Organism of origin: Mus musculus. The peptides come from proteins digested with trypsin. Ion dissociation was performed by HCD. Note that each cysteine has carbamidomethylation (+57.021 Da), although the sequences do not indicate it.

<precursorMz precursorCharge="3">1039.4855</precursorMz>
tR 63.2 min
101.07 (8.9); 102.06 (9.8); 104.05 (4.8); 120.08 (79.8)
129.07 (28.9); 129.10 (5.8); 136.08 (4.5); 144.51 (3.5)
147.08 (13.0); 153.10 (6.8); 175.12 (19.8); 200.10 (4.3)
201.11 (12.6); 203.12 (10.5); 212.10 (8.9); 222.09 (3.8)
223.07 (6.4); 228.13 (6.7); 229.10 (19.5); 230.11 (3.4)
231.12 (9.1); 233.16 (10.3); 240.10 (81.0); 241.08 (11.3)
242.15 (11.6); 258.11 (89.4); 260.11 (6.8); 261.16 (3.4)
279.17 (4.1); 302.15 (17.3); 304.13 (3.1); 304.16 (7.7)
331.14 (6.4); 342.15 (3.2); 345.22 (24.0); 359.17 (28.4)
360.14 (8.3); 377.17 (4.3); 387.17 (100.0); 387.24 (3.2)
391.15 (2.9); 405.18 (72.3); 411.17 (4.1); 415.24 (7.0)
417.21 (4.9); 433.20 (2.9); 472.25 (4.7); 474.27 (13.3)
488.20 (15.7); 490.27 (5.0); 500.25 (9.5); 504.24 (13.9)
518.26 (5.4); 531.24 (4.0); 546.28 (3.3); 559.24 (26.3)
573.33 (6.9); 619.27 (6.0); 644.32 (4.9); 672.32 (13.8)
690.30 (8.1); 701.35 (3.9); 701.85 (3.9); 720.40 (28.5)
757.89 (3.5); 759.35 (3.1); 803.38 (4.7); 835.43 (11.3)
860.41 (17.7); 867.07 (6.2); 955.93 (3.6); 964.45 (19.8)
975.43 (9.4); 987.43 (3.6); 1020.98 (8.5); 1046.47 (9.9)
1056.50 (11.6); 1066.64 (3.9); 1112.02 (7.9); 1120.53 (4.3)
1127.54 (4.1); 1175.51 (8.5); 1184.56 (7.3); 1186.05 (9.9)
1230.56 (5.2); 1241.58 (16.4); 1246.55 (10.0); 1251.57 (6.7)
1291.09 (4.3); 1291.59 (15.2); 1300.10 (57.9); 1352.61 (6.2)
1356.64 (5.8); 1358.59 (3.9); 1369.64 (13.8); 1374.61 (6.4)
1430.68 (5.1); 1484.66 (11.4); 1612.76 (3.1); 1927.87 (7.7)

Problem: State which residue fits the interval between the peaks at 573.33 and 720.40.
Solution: Observed difference: 147.07. Matching residue: phenylalanine (F). Residue mass: 147.07.

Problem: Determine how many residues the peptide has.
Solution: 27 amino acid residues.

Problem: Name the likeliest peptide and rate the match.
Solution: EQFLPMMQAISNNKDQGGYEDFVEGLR [99%]

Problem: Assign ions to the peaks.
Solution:
- 101.07: imm. Q
- 102.06: a(1)
- 104.05: imm. M
- 120.08: imm. F
- 136.08: imm. Y
- 175.12: y(1)
- 200.10: internal QA
- 201.11: internal PM-CO
- 229.10: internal PM
- 230.11: a(2)
- 233.16: internal FL-CO
- 240.10: b(2)-H2O
- 241.08: b(2)-NH3
- 258.11: b(2)
- 260.11: internal MQ
- 261.16: internal FL
- 331.14: internal MQA
- 345.22: y(3)
- 360.14: internal PMM
- 387.17: b(3)-H2O
- 391.15: internal MMQ
- 405.18: b(3)
- 474.27: y(4)
- 488.20: internal PMMQ
- 490.27: a(4)
- 500.25: b(4)-H2O
- 518.26: b(4)
- 559.24: internal PMMQA
- 573.33: y(5)
- 672.32: internal PMMQAI
- 720.40: y(6)
- 835.43: y(7)
- 955.93: y(17)-NH3(2+)
- 964.45: y(17)(2+)
- 987.43: b(8)-H2O
- 1020.98: y(18)(2+)
- 1056.50: y(19)(2+)
- 1112.02: y(20)-NH3(2+)
- 1120.53: y(20)(2+)
- 1127.54: y(9)
- 1184.56: y(10)
- 1186.05: y(21)(2+)
- 1241.58: y(11)
- 1251.57: y(22)(2+)
- 1291.09: y(23)-H2O(2+)
- 1291.59: y(23)-NH3(2+)
- 1300.10: y(23)(2+)
- 1352.61: y(12)-NH3
- 1356.64: y(24)(2+)
- 1369.64: y(12)
- 1484.66: y(13)
- 1612.76: y(14)
- 1927.87: y(17)

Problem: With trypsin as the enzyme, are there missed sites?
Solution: 1, located after K14.